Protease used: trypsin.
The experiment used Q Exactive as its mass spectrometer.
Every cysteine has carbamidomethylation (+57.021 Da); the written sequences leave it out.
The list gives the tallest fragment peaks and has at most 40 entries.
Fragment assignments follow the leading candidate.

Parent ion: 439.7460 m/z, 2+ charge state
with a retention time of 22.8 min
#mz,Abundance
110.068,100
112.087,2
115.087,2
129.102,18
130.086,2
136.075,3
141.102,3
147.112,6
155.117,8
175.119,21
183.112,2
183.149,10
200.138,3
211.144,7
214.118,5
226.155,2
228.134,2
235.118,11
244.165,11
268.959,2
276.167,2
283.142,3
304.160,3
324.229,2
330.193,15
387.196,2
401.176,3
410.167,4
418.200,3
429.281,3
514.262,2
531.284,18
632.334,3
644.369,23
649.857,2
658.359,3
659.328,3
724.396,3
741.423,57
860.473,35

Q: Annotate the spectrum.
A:
110.068	immonium H
112.087	immonium R-NH3
175.119	y1+
235.118	b2+
304.160	y2+
330.193	b3-H2O+
401.176	y3-NH3+
418.200	y3+
514.262	y4-NH3+
531.284	y4+
644.369	y5+
724.396	y6-NH3+
741.423	y6+

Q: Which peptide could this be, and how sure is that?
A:
- HPLLNER	high, 99%